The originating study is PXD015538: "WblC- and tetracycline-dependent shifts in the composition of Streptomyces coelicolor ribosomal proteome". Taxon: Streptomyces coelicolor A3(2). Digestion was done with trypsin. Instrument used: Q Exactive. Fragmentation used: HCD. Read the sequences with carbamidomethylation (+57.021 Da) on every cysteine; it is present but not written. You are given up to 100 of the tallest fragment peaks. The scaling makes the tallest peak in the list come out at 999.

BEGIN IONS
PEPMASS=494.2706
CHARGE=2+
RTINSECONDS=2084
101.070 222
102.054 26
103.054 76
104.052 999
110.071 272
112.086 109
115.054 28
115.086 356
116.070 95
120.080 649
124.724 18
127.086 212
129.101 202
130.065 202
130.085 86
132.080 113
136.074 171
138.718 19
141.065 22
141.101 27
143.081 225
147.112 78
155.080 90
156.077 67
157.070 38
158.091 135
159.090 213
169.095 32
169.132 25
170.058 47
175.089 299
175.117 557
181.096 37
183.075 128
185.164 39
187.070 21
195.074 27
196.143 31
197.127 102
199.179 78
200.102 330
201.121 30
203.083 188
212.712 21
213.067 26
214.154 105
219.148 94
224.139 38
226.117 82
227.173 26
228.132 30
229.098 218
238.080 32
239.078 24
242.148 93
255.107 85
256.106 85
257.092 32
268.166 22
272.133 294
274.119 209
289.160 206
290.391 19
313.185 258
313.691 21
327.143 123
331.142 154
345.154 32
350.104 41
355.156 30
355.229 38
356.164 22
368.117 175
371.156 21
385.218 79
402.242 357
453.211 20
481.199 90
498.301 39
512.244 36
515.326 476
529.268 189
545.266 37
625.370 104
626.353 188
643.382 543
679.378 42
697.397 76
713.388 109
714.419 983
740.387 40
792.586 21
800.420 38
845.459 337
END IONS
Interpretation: AAMAQLINR, probability 99%
Modified residues: none | Elemental formula: C41H74N14O12S | Calculated monoisotopic mass: 986.5331 Da | Matched intensity: 62% | Bonds covered: 7 of 8 | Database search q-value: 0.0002 | Taxon: Streptomyces coelicolor | Precursor neutral mass: 986.527 Da | Order not shown by the fragments: none
Assignments: 101.070 (imm. Q) | 104.052 (imm. M) | 112.086 (imm. R-NH3) | 115.086 (a2+) | 143.081 (b2+) | 158.091 (y1-NH3+) | 175.089 (int AM-CO) | 175.117 (y1+) | 199.179 (int LI-CO) | 200.102 (int AQ) | 203.083 (int AM) | 214.154 (int QL-CO) | 227.173 (int LI) | 228.132 (int IN) | 242.148 (int QL) | 256.106 (b3-H2O+) | 272.133 (y2-NH3+) | 274.119 (b3+) | 289.160 (y2+) | 313.185 (int AQL) | 327.143 (b4-H2O+) | 331.142 (int MAQ) | 345.154 (b4+) | 355.229 (int QLI) | 385.218 (y3-NH3+) | 402.242 (y3+) | 498.301 (y4-NH3+) | 515.326 (y4+) | 626.353 (y5-NH3+) | 643.382 (y5+) | 697.397 (y6-NH3+) | 714.419 (y6+) | 845.459 (y7+)